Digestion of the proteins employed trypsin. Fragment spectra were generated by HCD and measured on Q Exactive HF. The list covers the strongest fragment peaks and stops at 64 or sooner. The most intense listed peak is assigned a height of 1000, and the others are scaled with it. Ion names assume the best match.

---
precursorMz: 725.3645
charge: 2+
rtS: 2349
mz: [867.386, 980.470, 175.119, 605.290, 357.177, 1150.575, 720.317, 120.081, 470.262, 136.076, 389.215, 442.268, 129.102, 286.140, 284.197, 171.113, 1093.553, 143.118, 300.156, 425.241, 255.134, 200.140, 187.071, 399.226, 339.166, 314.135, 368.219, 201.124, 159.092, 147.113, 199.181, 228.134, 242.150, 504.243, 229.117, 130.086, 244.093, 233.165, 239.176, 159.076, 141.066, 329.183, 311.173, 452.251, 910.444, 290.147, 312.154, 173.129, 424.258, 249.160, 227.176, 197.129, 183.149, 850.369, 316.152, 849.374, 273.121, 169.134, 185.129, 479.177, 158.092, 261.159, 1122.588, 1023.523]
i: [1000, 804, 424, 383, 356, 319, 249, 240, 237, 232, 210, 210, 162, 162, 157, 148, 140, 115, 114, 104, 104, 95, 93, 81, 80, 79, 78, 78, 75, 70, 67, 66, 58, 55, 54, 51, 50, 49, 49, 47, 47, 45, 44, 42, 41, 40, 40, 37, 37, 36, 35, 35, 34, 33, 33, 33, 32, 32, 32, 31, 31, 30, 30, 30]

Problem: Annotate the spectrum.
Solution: 175.119 = y1, 290.147 = y2, 389.215 = y3, 504.243 = y4, 605.290 = y5, 720.317 = y6, 867.386 = y7, 980.470 = y8, 1093.553 = y9, 1150.575 = y10, 187.071 = b2, 300.156 = b3, 357.177 = b4, 470.262 = b5, 158.092 = y1-NH3, 273.121 = y2-NH3, 849.374 = y7-H2O, 339.166 = b4-H2O, 452.251 = b5-H2O, 159.076 = a2, 329.183 = a4, 442.268 = a5, 143.118 = int(LG-CO), 171.113 = int(LG), 199.181 = int(LI-CO), 201.124 = int(DL-CO), 227.176 = int(LI), 229.117 = int(DL), 233.165 = int(IF-CO), 261.159 = int(IF), 284.197 = int(LGL), 286.140 = int(DLG), 316.152 = int(TDV), 399.226 = int(DLGL), 479.177 = int(FDTD), 120.081 = Imm-F

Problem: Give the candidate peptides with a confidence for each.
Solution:
#1 ADLGLIFDTDVDR (confident)

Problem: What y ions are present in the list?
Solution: y1, y2, y3, y4, y5, y6, y7, y8, y9 and y10.

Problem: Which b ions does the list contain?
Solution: b2, b3, b4 and b5.